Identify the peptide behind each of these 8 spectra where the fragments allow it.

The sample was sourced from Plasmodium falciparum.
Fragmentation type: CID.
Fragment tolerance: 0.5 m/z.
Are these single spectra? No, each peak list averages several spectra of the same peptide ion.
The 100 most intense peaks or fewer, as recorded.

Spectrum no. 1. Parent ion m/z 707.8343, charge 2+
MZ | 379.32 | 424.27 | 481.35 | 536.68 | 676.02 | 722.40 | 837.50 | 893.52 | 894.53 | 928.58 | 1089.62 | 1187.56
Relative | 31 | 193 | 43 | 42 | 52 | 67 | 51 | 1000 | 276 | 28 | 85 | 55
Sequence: LNT(ph)IGNLFEGEK, 0.90
Bonds covered: 3 of 11
Peaks accounted for: 722.40 (y6), 893.52 (y8), 1187.56 (y10), 1089.62 (y10-H3PO4), 424.27 (b4-H3PO4), 481.35 (b5-H3PO4), 894.53 (y8 iso1)

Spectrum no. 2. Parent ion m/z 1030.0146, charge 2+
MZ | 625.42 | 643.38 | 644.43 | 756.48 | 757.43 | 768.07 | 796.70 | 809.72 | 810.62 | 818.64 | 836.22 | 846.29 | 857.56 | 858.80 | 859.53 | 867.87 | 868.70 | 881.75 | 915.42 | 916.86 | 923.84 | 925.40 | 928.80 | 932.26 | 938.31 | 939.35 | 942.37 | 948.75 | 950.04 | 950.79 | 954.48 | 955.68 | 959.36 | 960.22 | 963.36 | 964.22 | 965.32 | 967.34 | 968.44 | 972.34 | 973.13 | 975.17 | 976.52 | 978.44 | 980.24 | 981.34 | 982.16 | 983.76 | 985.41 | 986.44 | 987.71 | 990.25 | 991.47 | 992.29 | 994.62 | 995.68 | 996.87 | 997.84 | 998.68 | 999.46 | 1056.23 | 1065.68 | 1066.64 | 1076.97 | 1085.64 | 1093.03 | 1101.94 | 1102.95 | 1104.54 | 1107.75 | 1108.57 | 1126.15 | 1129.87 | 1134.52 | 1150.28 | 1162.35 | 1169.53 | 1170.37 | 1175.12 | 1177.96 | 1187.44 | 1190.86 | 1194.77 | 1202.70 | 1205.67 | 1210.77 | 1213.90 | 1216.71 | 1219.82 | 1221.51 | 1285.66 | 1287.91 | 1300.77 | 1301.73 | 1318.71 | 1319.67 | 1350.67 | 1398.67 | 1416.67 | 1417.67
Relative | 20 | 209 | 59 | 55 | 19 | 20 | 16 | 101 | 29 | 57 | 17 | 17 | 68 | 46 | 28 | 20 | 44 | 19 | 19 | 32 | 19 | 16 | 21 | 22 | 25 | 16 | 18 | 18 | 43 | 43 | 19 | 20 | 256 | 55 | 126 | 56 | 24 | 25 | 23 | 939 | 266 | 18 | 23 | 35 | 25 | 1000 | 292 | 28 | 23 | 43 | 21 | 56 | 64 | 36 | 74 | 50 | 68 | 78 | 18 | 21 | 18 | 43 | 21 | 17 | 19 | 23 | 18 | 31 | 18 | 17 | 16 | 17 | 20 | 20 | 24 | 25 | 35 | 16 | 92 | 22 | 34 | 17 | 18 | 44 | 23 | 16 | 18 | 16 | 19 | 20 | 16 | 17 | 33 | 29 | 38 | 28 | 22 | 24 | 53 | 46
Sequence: IIVTS(ph)DENLHTLPSGAVGR, 0.80; or IIVT(ph)SDENLHTLPSGAVGR, 0.20
Same sequence; the site is what is uncertain.
Peaks accounted for, taking the likeliest candidate: 643.38 (y7), 756.48 (y8), 857.56 (y9), 994.62 (y10), 1350.67 (y13), 1065.68 (b9), 1202.70 (b10), 1416.67 (b12), 976.52 (y10-H2O), 1205.67 (b11-H3PO4), 1318.71 (b12-H3PO4), 1398.67 (b12-H2O), 981.34 (precursor-H3PO4^2), 644.43 (y7 iso1), 757.43 (y8 iso1), 995.68 (y10 iso1), 1066.64 (b9 iso1), 1319.67 (b12-H3PO4 iso1), 1417.67 (b12 iso1)

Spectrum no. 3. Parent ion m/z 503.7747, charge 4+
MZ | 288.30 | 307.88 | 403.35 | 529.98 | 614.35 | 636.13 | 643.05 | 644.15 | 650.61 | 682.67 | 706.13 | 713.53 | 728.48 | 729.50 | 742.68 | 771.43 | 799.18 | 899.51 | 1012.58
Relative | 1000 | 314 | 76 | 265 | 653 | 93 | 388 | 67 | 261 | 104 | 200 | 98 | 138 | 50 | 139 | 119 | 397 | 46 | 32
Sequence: KLENEVLKDSKNPNDIR, 0.90
Bonds covered: 5 of 16
From protein: Aminopeptidase N (M1AAP, O96935)
Protein positions: 981-997
Peaks accounted for: 288.30 (y2), 403.35 (y3), 728.48 (y6), 529.98 (y9^2), 650.61 (y11^2), 713.53 (b6), 643.05 (b11^2), 307.88 (b5^2 or y5^2), 614.35 (y5 or b5), 729.50 (y6 iso1)

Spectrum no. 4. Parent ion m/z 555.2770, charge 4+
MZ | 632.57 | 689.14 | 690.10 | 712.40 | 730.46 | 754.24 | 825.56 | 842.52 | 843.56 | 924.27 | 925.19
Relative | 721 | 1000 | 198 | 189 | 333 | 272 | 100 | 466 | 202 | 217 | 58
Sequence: KNELEDIINS(ph)HDVTLNKR, 0.70; or KNELEDIINSHDVT(ph)LNKR, 0.20
Same sequence; the site is what is uncertain.
Peaks accounted for, taking the likeliest candidate: 730.46 (y6), 632.57 (y10^2), 689.14 (y11^2), 924.27 (y15^2), 842.52 (b7), 754.24 (y13-H3PO4^2), 712.40 (b6-NH3 or y6-H2O), 843.56 (b7 iso1)

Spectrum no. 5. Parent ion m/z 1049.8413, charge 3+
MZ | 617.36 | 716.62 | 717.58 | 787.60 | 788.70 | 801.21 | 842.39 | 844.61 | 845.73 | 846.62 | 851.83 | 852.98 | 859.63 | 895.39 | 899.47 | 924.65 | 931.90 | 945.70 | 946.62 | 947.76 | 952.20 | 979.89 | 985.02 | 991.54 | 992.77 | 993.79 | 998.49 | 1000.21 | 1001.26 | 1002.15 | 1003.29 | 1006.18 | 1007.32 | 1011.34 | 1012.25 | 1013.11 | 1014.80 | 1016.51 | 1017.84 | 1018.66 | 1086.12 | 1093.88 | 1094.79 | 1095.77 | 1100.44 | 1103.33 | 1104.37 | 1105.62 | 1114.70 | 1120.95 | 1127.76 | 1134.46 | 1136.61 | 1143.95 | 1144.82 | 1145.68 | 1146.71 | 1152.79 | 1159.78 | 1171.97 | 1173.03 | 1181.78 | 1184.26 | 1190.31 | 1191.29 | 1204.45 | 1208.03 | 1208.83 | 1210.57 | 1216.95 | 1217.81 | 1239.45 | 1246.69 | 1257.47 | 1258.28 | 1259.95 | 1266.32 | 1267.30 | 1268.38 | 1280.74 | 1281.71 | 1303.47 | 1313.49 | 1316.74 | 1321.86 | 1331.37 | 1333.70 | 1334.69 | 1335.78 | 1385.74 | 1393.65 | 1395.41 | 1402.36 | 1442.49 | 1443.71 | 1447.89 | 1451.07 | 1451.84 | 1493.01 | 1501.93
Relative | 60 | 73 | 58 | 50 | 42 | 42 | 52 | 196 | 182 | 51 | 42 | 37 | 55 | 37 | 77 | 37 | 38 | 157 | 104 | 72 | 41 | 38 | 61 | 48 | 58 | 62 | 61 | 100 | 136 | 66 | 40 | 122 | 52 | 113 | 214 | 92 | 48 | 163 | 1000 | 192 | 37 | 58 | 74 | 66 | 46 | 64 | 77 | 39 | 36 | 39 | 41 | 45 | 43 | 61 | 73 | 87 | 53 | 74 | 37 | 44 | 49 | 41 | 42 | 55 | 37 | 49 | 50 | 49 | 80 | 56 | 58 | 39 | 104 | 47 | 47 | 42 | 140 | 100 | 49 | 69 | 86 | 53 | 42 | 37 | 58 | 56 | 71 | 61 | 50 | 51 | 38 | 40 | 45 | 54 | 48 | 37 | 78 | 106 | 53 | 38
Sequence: FDNAS(ph)DKLETGTQLTLSTEATGAVQQITK, 0.55; or FDNASDKLETGTQLT(ph)LSTEATGAVQQITK, 0.20; or FDNASDKLETGT(ph)QLTLSTEATGAVQQITK, 0.15
Same sequence; the site is what is uncertain.
From protein: Glideosome-associated protein 45 (GAP45, Q8I5I8)
Protein positions: 112-140
Peaks accounted for, taking the likeliest candidate: 617.36 (y5), 716.62 (y6), 787.60 (y7), 844.61 (y8), 1016.51 (y10), 1145.68 (y11), 1246.69 (y12), 1333.70 (y13), 1100.44 (b9), 1266.32 (b24^2), 1451.84 (y28-H3PO4^2), 945.70 (y9 or y18^2), 1146.71 (y11 iso1), 1334.69 (y13 iso1)

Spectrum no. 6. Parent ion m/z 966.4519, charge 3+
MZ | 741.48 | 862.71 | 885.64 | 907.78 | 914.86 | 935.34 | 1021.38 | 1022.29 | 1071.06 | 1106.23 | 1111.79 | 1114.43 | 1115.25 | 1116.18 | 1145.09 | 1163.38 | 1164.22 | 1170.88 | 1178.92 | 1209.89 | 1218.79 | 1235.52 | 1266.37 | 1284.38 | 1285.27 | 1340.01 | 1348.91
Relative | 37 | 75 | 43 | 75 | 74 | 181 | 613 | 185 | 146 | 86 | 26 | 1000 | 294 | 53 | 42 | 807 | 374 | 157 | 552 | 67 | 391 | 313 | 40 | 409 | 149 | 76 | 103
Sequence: SNELEGEGINLSEQGGENIT(ph)DLDKKK, 0.30; or SNELEGEGINLS(ph)EQGGENITDLDKKK, 0.25
Same sequence; the site is what is uncertain.
Peaks accounted for, taking the likeliest candidate: 1163.38 (y21^2), 1284.38 (y23^2), 1348.91 (y24^2), 1178.92 (y22-H3PO4^2)

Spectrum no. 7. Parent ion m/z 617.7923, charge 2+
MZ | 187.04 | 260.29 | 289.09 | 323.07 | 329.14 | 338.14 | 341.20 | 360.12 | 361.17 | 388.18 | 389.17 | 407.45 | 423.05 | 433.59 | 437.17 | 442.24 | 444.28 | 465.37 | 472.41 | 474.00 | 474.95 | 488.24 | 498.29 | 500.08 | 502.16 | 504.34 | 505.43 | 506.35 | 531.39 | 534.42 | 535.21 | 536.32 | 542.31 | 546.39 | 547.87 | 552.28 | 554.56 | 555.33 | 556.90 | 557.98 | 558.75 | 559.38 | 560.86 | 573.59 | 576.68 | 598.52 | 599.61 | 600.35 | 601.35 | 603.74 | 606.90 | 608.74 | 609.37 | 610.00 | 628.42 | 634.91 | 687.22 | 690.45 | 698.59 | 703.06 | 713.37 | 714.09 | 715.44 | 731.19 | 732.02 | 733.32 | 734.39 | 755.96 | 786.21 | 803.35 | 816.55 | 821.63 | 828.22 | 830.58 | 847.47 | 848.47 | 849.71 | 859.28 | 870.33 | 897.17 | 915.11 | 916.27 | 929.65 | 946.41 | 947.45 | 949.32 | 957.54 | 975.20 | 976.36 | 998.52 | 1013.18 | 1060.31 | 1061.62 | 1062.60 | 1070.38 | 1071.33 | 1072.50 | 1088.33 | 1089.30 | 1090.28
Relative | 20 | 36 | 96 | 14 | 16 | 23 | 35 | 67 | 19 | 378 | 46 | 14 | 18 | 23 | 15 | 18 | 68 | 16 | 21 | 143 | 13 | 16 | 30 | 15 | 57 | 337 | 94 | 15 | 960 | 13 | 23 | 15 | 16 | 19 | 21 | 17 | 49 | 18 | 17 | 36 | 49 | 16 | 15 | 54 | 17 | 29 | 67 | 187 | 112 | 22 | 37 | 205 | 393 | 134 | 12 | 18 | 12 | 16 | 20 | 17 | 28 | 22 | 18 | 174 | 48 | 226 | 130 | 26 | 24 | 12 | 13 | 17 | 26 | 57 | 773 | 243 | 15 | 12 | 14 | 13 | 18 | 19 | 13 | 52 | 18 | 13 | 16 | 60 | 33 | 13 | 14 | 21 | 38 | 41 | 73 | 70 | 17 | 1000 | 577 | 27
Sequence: (ac)-MDVNDNPFIK, 0.99
Bonds covered: 8 of 9
Peaks accounted for: 260.29 (y2), 504.34 (y4), 733.32 (y6), 847.47 (y7), 946.41 (y8), 1061.62 (y9), 531.39 (y9^2), 289.09 (b2), 388.18 (b3), 502.16 (b4), 731.19 (b6), 828.22 (b7), 975.20 (b8), 1088.33 (b9), 713.37 (b6-H2O), 714.09 (b6-NH3), 1070.38 (b9-H2O), 360.12 (a3), 474.00 (y8^2 or a4), 600.35 (y5-H2O or b5-NH3), 608.74 (precursor-H2O^2), 505.43 (y4 iso1), 732.02 (b6 iso1), 734.39 (y6 iso1), 848.47 (y7 iso1), 947.45 (y8 iso1), 976.36 (b8 iso1), 1089.30 (b9 iso1)

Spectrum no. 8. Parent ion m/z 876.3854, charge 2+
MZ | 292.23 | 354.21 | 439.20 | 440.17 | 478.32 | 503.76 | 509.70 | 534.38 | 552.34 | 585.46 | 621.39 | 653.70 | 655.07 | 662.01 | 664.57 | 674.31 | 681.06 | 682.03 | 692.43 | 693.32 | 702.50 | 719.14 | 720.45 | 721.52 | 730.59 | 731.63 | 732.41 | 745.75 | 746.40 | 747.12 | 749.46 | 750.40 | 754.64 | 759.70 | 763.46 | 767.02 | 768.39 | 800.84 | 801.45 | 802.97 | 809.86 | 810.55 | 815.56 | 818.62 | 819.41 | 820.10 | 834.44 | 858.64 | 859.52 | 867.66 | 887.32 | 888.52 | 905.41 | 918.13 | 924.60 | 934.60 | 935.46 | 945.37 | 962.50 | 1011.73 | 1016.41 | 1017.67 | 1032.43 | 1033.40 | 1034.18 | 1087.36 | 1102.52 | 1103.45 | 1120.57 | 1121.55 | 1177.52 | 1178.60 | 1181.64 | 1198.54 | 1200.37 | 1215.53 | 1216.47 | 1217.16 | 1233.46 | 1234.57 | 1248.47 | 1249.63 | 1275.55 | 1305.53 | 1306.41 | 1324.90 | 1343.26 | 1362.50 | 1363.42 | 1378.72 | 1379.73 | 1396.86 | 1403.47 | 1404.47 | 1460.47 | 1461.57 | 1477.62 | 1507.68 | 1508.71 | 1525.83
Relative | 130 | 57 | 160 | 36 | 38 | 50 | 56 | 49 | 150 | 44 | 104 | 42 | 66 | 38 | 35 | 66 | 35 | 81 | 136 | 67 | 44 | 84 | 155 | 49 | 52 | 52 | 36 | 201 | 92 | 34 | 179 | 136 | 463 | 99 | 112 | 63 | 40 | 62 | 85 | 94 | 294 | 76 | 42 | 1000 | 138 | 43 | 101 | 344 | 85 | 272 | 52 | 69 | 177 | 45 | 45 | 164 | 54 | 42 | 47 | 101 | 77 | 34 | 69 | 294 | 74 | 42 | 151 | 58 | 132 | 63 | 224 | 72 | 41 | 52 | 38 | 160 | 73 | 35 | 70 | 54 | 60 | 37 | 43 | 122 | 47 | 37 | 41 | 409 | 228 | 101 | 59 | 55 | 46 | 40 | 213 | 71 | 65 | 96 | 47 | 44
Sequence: YKGGAGGENAGAS(ph)LYEK, 0.99
Bonds covered: 10 of 16
From protein: Fructose-bisphosphate aldolase (FBPA, Q7KQL9)
Protein positions: 349-365
Peaks accounted for: 439.20 (y3), 552.34 (y4), 719.14 (y5), 1032.43 (y9), 1275.55 (y12), 1403.47 (y14), 1460.47 (y15), 292.23 (b2), 720.45 (b8), 834.44 (b9), 905.41 (b10), 962.50 (b11), 1033.40 (b12), 621.39 (y5-H3PO4), 692.43 (y6-H3PO4), 749.46 (y7-H3PO4), 934.60 (y9-H3PO4), 1120.57 (y11-H3PO4), 1177.52 (y12-H3PO4), 1248.47 (y13-H3PO4), 1305.53 (y14-H3PO4), 1362.50 (y15-H3PO4), 682.03 (y15-H3PO4^2), 887.32 (b10-H2O), 888.52 (b10-NH3), 945.37 (b11-NH3), 1016.41 (b12-NH3), 1102.52 (b13-H3PO4), 1215.53 (b14-H3PO4), 1378.72 (b15-H3PO4), 1507.68 (b16-H3PO4), 754.64 (b16-H3PO4^2), 867.66 (precursor-H2O^2), 440.17 (y3 iso1), 693.32 (y6-H3PO4 iso1), 721.52 (b8 iso1), 935.46 (y9-H3PO4 iso1), 1103.45 (b13-H3PO4 iso1), 1121.55 (y11-H3PO4 iso1), 1178.60 (y12-H3PO4 iso1), 1216.47 (b14-H3PO4 iso1), 1249.63 (y13-H3PO4 iso1), 1306.41 (y14-H3PO4 iso1), 1363.42 (y15-H3PO4 iso1), 1379.73 (b15-H3PO4 iso1), 1404.47 (y14 iso1), 1461.57 (y15 iso1), 1508.71 (b16-H3PO4 iso1)